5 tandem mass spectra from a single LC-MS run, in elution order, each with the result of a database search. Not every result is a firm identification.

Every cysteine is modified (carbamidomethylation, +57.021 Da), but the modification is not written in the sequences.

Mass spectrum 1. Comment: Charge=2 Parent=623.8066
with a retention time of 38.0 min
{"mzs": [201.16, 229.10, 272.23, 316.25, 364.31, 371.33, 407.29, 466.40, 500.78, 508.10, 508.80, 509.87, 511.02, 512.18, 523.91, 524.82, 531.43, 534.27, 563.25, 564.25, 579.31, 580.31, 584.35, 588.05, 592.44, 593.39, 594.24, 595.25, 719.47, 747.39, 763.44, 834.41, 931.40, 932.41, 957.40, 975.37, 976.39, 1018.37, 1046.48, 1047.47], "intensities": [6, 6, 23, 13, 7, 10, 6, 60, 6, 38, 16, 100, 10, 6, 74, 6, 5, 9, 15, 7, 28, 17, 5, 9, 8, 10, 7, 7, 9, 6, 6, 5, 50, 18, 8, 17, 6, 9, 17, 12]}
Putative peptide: N[Deamidated]LSPDGQYVPR, 95%
Peaks accounted for:
272.23: y2
371.33: y3
534.27: y4
719.47: y6
834.41: y7
931.40: y8
466.40: y8 2+
1018.37: y9
509.87: y9 2+
229.10: b2
316.25: b3
975.37: b9
500.78: y9-H2O 2+
957.40: b9-H2O
201.16: a2
932.41: y8 isotope
976.39: b9 isotope

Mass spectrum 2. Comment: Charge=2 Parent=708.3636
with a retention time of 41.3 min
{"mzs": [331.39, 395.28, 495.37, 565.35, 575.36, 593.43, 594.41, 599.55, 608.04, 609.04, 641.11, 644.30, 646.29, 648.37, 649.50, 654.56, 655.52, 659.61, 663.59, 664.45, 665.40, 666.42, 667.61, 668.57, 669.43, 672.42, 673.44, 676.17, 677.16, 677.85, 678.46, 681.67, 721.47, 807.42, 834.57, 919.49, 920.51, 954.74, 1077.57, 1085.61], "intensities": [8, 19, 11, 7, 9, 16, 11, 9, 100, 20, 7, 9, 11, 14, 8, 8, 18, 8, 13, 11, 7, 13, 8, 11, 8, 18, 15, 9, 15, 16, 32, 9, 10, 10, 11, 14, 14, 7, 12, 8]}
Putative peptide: AEHDQLLLNYAK at M+1, 90%
Peaks accounted for:
495.37: y4
721.47: y6
834.57: y7
1077.57: y9
608.04: y10 2+
672.42: y11 2+
807.42: b7

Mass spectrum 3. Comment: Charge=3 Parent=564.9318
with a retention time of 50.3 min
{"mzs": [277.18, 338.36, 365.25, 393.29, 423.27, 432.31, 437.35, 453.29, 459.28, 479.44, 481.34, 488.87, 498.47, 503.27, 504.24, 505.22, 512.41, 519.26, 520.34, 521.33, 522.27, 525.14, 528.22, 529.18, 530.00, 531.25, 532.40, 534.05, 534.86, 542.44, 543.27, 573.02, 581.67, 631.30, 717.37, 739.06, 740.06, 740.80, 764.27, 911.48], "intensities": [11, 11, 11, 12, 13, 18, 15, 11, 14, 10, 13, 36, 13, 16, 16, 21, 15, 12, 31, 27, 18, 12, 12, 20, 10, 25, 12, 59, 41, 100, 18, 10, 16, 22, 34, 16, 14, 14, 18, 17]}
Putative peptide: IVSDGN[Deamidated]GM[Oxidation]NAWVAWR, 85%
Peaks accounted for:
432.31: y3
531.25: y4
717.37: y5
525.14: y8 2+
740.80: y13 2+
453.29: b9 2+
488.87: b10 2+
581.67: b11 2+

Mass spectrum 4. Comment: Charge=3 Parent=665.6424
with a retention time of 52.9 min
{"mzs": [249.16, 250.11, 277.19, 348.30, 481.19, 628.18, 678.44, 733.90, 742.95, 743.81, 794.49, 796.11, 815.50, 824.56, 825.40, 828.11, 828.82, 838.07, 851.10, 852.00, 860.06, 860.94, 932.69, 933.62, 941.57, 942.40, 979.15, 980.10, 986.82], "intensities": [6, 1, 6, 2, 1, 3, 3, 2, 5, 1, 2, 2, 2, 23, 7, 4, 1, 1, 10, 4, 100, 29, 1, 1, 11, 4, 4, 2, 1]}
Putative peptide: LYAYEPADTALLLDNM[Oxidation]K and a calcium ion in place of two protons (+37.947 Da), position not fixed by the fragments, 40%
Peaks accounted for:
742.95: y13 2+
824.56: y14 2+
860.06: y15 2+
941.57: y16 2+
678.44: b5
851.10: y15-H2O 2+
249.16: a2

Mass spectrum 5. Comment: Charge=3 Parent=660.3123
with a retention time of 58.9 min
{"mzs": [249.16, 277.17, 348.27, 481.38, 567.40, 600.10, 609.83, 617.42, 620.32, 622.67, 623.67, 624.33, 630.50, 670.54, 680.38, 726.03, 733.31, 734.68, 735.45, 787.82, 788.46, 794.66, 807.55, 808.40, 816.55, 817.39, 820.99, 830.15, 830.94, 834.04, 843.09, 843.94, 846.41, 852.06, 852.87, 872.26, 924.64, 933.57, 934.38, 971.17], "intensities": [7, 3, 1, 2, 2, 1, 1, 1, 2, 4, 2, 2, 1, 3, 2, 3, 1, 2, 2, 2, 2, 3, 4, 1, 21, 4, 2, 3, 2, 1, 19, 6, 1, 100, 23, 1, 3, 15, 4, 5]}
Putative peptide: LYAYEPADTALLLDNMK plus a calcium ion in place of two protons (+37.947 Da), site not determined, 40%
Peaks accounted for:
620.32: y5
816.55: y14 2+
852.06: y15 2+
933.57: y16 2+
277.17: b2
481.38: b8 2+
680.38: b12 2+
794.66: b14 2+
726.03: y13-H2O 2+
807.55: y14-H2O 2+
249.16: a2

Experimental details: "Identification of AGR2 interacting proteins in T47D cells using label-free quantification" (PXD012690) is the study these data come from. The sample was sourced from Homo sapiens. Sample conditions: strain: T47D; material: cell lysate pull-down eluate; medium: DMEM high glucose with 10% fetal bovine serum. Enzyme: trypsin. Instrument: LTQ Orbitrap Velos, CID. Fragment masses are of low resolution, good to about 0.5 m/z.